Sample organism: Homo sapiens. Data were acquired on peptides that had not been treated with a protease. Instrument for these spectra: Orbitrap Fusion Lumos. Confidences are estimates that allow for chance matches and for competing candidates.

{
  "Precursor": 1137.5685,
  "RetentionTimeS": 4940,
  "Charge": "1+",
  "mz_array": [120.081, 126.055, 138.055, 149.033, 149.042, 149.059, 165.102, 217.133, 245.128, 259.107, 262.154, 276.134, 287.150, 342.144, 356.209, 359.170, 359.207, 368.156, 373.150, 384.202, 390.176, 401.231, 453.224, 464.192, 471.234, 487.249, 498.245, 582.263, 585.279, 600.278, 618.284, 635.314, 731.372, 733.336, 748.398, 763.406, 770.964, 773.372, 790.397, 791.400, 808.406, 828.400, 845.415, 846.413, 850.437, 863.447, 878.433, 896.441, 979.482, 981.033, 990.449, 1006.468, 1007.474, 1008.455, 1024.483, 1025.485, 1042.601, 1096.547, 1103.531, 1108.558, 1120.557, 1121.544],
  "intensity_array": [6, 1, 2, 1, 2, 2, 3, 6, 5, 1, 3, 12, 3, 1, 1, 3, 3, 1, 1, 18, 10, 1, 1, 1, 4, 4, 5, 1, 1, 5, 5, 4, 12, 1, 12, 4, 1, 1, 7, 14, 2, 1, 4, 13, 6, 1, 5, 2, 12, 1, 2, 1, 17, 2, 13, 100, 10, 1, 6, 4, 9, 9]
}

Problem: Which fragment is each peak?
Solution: 748.398 is y6, 276.134 is b2 +FQ, 390.176 is b3 +N, 790.397 is b6 +PFR, 1006.468 is b8 +SE, 487.249 is y4-NH3, 731.372 is y6-NH3, 845.415 is y7-NH3, 773.372 is b6-NH3, 120.081 is imm. F

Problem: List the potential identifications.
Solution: FQNPFRSEL
ID confidence: secure, 98%

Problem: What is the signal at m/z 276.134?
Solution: m/z 276.134 = b2; the first 2 residues (FQ), charge 1+.

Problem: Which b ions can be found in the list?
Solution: b2, b3, b6 and b8.

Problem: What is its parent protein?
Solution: DNA repair protein XRCC1 (XRCC1, P18887), residues 330 to 338.